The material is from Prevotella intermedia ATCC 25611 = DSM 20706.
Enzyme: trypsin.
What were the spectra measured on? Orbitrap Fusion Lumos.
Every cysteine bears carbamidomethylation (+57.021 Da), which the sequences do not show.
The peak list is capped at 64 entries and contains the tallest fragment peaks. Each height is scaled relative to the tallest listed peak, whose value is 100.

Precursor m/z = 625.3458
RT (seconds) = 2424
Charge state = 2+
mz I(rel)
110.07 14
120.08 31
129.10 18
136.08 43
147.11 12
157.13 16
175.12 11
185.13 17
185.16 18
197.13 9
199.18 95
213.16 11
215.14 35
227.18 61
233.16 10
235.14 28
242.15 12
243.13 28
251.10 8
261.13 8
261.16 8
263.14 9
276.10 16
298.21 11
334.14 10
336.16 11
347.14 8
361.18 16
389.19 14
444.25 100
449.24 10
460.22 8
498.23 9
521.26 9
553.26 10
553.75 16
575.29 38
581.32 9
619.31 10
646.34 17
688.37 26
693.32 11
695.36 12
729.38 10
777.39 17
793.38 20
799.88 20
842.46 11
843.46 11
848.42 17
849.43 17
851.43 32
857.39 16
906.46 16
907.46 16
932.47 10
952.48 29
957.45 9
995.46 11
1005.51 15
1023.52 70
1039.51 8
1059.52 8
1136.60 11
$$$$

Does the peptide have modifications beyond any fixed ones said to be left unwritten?
No, there is none to report.

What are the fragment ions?
y1-H2O at 129.10, imm(Y) at 136.08, y1 at 147.11, internal LA-CO at 157.13, internal LA at 185.13, a2 at 199.18, b2 at 227.18, b3 at 298.21, internal ATY at 336.16, y4 at 444.25, internal LATY at 449.24, y5 at 575.29, y6 at 688.37, y7 at 851.43, y8 at 952.48, y9-H2O at 1005.51, y9 at 1023.52, y10 at 1136.60

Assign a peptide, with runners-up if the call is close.
ILATYIMPAEK - very high, 99%